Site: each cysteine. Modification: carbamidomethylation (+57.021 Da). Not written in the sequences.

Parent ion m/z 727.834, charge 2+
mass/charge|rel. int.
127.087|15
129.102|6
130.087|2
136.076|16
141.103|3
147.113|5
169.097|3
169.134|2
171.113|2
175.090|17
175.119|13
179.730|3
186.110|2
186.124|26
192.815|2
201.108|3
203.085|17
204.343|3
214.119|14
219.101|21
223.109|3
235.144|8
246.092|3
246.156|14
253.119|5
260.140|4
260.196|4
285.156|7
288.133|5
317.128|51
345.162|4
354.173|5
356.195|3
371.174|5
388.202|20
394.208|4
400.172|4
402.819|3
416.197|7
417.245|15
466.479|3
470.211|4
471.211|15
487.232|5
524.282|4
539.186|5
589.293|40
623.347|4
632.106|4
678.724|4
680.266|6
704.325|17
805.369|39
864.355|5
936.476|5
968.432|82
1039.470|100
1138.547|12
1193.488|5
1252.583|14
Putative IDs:
1. AMNVAYTDGDLER (almost certain, 99%)
Modified residues: none; Elemental formula: C60H95N17O23S; Calculated mass: 1453.6507 Da; Intensity explained: 73%; Protein: Multifunctional protein CAD (CAD, P27708)
Marked peaks: {"136.076": "immonium Y", "171.113": "internal-VA", "175.090": "a2", "175.119": "y1", "186.124": "internal-NV-CO", "203.085": "b2", "214.119": "internal-NV", "246.092": "internal-MN", "285.156": "internal-NVA", "317.128": "b3", "345.162": "internal-MNV", "388.202": "a4", "416.197": "b4", "417.245": "y3", "470.211": "b5-NH3", "487.232": "b5", "589.293": "y5", "704.325": "y6", "805.369": "y7", "968.432": "y8", "1039.470": "y9", "1138.547": "y10", "1252.583": "y11"}

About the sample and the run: Sampled organism(s): Homo sapiens. Fragmentation was done with HCD.